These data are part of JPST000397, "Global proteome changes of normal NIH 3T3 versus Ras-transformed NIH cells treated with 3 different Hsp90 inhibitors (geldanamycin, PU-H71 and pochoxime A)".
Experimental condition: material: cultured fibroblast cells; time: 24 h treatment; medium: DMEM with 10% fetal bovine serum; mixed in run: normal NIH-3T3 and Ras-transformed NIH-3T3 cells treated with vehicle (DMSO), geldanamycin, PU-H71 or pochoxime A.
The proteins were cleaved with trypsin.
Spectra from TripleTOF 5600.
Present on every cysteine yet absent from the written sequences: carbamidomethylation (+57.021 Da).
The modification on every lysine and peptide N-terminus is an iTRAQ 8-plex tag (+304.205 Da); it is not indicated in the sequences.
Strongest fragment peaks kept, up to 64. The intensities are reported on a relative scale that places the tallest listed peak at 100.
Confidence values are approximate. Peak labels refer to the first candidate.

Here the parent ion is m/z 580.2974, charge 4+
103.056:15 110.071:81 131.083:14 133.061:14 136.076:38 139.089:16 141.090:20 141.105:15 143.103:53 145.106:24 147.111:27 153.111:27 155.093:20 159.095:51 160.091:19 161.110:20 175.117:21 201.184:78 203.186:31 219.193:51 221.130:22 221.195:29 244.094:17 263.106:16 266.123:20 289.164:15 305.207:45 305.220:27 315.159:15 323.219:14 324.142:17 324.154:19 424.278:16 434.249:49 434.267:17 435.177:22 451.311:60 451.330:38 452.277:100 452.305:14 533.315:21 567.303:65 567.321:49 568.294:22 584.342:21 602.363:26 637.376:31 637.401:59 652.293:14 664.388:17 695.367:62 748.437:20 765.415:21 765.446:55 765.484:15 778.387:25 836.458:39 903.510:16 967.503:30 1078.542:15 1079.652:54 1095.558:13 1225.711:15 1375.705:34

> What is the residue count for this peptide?
Its length is 13 residues.

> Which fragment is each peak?
y1 +K 451.311
y2 +W 637.401
y3 +Q 765.446
y8 1375.705
b1 +F 452.277
b2 +D 567.303
b3 +Q 695.367
y3-NH3 748.437
b4-H2O 778.387
a1 424.278
imm(H) 110.071
tag ion 305.207

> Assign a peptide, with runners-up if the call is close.
FDQTFSAEWHQWK
P(correct): 0.99
Alternative assignments: none close

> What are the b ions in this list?
b1, b2 and b3.

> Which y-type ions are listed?
y1, y2, y3 and y8.